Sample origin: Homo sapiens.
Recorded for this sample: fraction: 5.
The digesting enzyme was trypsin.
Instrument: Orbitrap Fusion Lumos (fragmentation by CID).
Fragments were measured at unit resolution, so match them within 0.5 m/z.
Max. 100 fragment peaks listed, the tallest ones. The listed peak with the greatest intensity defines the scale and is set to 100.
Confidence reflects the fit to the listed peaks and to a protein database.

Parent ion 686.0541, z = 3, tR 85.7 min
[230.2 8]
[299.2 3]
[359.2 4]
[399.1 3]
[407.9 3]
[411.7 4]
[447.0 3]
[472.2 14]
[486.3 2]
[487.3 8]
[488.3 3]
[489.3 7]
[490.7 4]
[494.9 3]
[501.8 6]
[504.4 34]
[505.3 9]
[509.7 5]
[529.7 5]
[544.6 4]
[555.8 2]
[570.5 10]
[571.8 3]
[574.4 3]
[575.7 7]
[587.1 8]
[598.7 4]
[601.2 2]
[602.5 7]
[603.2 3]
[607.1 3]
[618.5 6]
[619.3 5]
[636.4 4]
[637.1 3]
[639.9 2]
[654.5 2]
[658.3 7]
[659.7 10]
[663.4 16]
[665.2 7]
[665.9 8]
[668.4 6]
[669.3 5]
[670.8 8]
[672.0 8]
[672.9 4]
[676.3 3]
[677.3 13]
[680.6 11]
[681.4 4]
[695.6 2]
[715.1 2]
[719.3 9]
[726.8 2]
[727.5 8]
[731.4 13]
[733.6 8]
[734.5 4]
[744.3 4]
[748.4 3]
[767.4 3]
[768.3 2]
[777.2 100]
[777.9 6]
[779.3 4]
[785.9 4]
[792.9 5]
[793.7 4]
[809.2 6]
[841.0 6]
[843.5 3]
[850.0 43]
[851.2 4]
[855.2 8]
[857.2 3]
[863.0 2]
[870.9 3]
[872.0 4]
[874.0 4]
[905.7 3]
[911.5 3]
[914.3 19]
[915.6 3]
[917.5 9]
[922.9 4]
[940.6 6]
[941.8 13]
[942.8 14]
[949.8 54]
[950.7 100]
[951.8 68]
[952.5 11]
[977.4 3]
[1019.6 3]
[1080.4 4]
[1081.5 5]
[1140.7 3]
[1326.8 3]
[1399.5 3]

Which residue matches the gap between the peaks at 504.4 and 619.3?
Peak-to-peak difference 114.9; matches aspartate (D), residue mass 115.0.

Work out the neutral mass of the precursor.
It is 2055.140 Da, since (m/z − 1.00728) × 3 gives that value.

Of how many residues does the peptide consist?
Peptide length = 10 residues.

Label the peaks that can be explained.
777.2	b8++
850.0	y9++
504.4	y2
663.4	y6++
472.2	b2
731.4	b4
570.5	y5++
917.5	b5
719.3	b7++
505.3	y2 isotope
727.5	y7++
792.9	y8++
619.3	y3
603.2	b3

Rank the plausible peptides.
(tmt)-ELMQWYK(tmt)DQK(tmt)
Certainty: near certain, 99%

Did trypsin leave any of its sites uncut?
1 found, after K7.